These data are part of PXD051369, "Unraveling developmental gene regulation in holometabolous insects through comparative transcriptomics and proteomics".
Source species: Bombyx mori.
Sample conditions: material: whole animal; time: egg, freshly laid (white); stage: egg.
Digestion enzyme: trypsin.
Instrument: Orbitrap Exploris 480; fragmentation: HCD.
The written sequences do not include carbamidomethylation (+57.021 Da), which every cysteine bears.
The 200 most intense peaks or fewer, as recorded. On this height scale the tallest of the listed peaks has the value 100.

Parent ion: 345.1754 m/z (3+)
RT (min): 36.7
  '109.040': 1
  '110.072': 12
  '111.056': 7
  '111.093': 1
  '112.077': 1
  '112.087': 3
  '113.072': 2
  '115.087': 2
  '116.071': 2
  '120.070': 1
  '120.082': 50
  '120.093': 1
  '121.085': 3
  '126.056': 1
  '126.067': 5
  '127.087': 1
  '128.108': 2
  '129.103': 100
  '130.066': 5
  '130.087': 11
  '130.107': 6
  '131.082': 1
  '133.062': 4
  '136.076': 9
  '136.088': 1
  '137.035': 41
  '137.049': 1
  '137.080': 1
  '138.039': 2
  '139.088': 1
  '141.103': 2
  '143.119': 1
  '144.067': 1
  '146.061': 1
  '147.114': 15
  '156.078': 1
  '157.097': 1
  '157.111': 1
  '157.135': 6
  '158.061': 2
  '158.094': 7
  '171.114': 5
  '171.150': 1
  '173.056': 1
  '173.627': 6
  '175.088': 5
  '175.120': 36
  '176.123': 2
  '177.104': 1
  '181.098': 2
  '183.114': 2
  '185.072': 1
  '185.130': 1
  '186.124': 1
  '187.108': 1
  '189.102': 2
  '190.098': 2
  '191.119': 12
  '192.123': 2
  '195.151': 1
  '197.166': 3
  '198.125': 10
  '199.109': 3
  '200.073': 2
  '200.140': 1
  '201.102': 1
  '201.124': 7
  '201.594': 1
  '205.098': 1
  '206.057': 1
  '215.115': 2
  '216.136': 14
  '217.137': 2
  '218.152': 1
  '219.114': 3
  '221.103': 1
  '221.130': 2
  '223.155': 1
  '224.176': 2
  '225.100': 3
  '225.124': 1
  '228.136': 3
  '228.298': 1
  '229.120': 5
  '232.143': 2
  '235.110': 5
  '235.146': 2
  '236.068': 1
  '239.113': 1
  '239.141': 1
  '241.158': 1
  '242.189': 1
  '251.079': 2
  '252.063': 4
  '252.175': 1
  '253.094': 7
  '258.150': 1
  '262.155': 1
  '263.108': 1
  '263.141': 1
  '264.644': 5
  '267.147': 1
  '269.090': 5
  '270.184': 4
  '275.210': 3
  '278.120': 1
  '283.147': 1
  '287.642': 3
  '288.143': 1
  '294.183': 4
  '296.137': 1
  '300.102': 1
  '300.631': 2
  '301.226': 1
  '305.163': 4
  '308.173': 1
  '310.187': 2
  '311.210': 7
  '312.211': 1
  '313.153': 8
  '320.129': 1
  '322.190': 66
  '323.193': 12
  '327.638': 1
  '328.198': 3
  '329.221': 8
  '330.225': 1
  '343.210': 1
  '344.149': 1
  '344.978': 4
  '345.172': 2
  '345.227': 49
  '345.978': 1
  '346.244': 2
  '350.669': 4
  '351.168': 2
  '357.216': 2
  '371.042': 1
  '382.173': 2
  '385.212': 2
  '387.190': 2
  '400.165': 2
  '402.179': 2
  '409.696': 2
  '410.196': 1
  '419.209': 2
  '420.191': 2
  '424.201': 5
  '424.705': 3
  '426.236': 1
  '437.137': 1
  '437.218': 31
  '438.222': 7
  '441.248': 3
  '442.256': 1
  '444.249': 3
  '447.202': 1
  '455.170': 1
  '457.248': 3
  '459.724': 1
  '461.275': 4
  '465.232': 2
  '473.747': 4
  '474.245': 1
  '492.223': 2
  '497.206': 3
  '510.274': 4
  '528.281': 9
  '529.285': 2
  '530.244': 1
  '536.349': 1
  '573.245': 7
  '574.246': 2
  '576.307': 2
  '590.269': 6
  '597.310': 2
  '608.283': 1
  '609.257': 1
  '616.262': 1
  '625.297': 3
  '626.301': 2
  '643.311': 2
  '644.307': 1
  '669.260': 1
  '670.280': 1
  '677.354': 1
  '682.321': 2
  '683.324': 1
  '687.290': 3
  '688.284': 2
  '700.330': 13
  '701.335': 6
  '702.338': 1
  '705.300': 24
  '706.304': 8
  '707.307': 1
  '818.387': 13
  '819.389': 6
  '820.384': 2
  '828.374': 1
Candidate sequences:
1. SKLDH[+15.9949]DFR [0.90]
Modified residues: oxidation on H5 | Chemical formula: C44H68N14O15 | Matched intensity: 42% | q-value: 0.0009 | Neutral mass: 1032.504 Da | Stretches of unproven order: none
Annotation: 110.072 immonium H | 112.087 immonium R-NH3 | 120.082 immonium F | 121.085 immonium F isotope | 157.111 y1-H2O | 158.094 y1-NH3 | 175.120 y1 | 176.123 y1 isotope | 198.125 b2-H2O | 199.109 b2-NH3 | 201.124 internal LD-CO | 216.136 b2 | 217.137 b2 isotope | 219.114 y3 2+ | 229.120 internal LD | 242.189 internal KL | 269.090 internal DH[+15.9949] | 301.226 a3 | 305.163 y2-NH3 | 311.210 b3-H2O | 312.211 b3-H2O isotope | 322.190 y2 | 323.193 y2 isotope | 329.221 b3 | 330.225 b3 isotope | 357.216 internal KLD | 382.173 internal LDH[+15.9949] | 409.696 y6 2+ | 410.196 y6 2+ isotope | 419.209 y3-H2O | 420.191 y3-NH3 | 426.236 b4-H2O | 437.218 y3 | 438.222 y3 isotope | 444.249 b4 | 465.232 y7-NH3 2+ | 473.747 y7 2+ | 474.245 y7 2+ isotope | 497.206 internal LDH[+15.9949]D | 510.274 internal KLDH[+15.9949] | 573.245 y4-NH3 | 574.246 y4-NH3 isotope | 590.269 y4 | 597.310 b5 | 687.290 y5-H2O | 705.300 y5 | 706.304 y5 isotope | 707.307 y5 2nd isotope | 818.387 y6 | 819.389 y6 isotope